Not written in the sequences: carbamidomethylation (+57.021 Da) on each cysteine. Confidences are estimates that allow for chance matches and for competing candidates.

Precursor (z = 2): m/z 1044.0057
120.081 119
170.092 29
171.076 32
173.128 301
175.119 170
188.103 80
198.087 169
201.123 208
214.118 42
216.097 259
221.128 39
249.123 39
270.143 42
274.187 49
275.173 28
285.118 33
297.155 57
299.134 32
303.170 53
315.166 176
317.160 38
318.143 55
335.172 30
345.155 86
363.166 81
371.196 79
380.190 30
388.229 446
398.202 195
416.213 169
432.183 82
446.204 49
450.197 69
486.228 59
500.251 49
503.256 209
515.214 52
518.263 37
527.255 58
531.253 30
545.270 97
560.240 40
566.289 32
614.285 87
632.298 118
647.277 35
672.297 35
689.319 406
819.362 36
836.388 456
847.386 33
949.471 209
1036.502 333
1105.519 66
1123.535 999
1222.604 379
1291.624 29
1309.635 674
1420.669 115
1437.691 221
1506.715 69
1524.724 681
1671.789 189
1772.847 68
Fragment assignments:
- 1123.535: y10+
- 1524.724: y14+
- 1309.635: y12+
- 836.388: y7+
- 388.229: y3+
- 689.319: y6+
- 1222.604: y11+
- 1036.502: y9+
- 173.128: a2+
- 216.097: internal NT
- 1437.691: y13+
- 949.471: y8+
- 503.256: y4+
- 201.123: b2+
- 398.202: b4-H2O+
- 1671.789: y15+
- 315.166: b3+
- 175.119: y1+
- 416.213: b4+
- 198.087: internal NT-H2O
- 120.081: Imm-F
- 632.298: y5+
- 1420.669: y13-NH3+
- 545.270: b5-H2O+
- 614.285: y5-H2O+
- 345.155: internal NTF-H2O
- 363.166: internal NTF
- 188.103: internal NT-CO
- 450.197: internal NTFS
- 1506.715: y14-H2O+
- 1772.847: y16+
- 1105.519: y10-H2O+
- 486.228: y4-NH3+
- 297.155: b3-H2O+
- 274.187: y2+
- 214.118: internal VN
- 249.123: internal TF
- 221.128: internal TF-CO
- 819.362: y7-NH3+
- 672.297: y6-NH3+
- 847.386: b8-H2O+
- 1291.624: y12-H2O+
Best candidate: TVNTFSQSVSSLFGEDNVR
Confidence: 0.99
PTMs: none; Elemental formula: C89H139N25O33; Calculated monoisotopic mass: 2085.9967 Da; Error: +0.1 ppm; Bond coverage: 17 of 18; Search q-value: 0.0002; Order taken from the database: T1-V2

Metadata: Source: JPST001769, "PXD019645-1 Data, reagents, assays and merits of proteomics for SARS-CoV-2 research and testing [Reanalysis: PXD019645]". The proteins had been digested by trypsin. The instrument used was Orbitrap Fusion Lumos.